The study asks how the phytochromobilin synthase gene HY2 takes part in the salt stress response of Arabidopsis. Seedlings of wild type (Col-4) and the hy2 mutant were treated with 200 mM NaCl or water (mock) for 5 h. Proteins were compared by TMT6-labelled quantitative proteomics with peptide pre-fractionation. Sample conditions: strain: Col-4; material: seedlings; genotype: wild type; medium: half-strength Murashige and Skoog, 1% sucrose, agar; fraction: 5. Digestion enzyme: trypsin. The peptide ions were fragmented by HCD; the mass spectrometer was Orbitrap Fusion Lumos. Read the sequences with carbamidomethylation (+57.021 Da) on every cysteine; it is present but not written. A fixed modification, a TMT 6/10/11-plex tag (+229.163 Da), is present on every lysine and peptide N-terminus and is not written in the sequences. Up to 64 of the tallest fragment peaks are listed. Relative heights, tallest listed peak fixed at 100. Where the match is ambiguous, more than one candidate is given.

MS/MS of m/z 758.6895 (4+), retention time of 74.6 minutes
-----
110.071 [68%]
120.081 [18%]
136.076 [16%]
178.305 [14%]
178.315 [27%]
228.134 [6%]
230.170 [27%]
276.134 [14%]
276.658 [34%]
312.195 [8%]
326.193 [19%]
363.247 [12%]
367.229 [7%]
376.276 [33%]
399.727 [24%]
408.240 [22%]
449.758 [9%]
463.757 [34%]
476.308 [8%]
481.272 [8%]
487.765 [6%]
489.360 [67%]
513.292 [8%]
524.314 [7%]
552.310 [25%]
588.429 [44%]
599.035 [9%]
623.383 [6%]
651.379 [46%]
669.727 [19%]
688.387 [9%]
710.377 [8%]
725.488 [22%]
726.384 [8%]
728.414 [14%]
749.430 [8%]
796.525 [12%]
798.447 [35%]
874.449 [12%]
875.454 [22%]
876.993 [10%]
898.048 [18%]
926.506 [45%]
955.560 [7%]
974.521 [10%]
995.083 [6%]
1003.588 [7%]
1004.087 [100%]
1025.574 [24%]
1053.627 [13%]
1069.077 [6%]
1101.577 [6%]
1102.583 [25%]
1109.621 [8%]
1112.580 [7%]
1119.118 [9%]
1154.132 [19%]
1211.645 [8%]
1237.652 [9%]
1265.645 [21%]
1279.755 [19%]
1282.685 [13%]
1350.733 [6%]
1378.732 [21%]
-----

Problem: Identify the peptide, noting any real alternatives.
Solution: HNAVFQVPDASKPEGTVAHVLK
Confidence in the match: confident, 99%

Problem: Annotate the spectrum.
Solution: y1 at 376.276 | y2 at 489.360 | y3 at 588.429 | y4 at 725.488 | y4 2+ at 363.247 | y5 at 796.525 | y10 at 1279.755 | y13 2+ at 898.048 | y13 3+ at 599.035 | y14 2+ at 955.560 | y15 2+ at 1004.087 | y15 3+ at 669.727 | y16 2+ at 1053.627 | b1 at 367.229 | b2 at 481.272 | b3 at 552.310 | b3 2+ at 276.658 | b4 at 651.379 | b4 2+ at 326.193 | b5 at 798.447 | b5 2+ at 399.727 | b6 at 926.506 | b6 2+ at 463.757 | b7 at 1025.574 | b7 2+ at 513.292 | b9 at 1237.652 | b12 2+ at 876.993 | b16 2+ at 1069.077 | b18 2+ at 1154.132 | y15-H2O 2+ at 995.083 | a3 at 524.314 | a4 at 623.383 | internal-QV at 228.134 | internal-FQ at 276.134 | internal-PDASK at 728.414 | Imm-H at 110.071 | Imm-F at 120.081 | tag ion at 230.170

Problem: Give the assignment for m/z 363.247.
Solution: The ion y4 2+ accounts for m/z 363.247: the last 4 residues (HVLK), charge 2+.

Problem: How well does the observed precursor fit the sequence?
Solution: Calculated m/z: 758.6879; error: +2.2 ppm.